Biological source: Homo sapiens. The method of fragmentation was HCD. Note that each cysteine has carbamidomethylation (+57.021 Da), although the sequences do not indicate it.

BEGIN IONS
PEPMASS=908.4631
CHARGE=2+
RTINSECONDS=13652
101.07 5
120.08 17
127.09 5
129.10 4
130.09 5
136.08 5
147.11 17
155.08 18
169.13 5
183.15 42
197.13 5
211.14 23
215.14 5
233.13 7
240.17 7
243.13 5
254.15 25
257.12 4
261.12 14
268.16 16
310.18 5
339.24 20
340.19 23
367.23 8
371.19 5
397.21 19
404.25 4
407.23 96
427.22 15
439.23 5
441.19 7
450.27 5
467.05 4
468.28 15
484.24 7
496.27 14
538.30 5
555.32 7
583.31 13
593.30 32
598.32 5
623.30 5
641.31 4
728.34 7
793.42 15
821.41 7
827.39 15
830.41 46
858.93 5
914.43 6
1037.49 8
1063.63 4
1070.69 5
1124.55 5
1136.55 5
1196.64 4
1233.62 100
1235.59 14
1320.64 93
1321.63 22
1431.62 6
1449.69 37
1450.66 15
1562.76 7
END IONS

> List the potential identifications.
VGPLESPVEDSLWPYK
Probability: 0.99

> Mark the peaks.
147.11: y1 | 310.18: y2 | 407.23: y3 | 593.30: y4 | 793.42: y6 | 1037.49: y8 | 1136.55: y9 | 1233.62: y10 | 1320.64: y11 | 1449.69: y12 | 1562.76: y13 | 830.41: y14²⁺ | 858.93: y15²⁺ | 254.15: b3 | 367.23: b4 | 496.27: b5 | 583.31: b6 | 130.09: y1-NH3 | 821.41: y14-H2O²⁺ | 129.10: a2 | 339.24: a4 | 468.28: a5 | 555.32: a6 | 127.09: int(GP-CO) | 155.08: int(GP) | 169.13: int(PV-CO) | 183.15: int(PL-CO) | 197.13: int(PV) | 211.14: int(PL) | 215.14: int(LE-CO) | 233.13: int(PY-CO) | 243.13: int(LE) | 261.12: int(PY) | 268.16: int(GPL) | 340.19: int(PLE) | 397.21: int(GPLE) | 427.22: int(PLES) | 641.31: int(PVEDSL) | 136.08: Y immonium

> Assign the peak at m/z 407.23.
You are looking at y3 at m/z 407.23, which corresponds to the last 3 residues (PYK), charge 1+.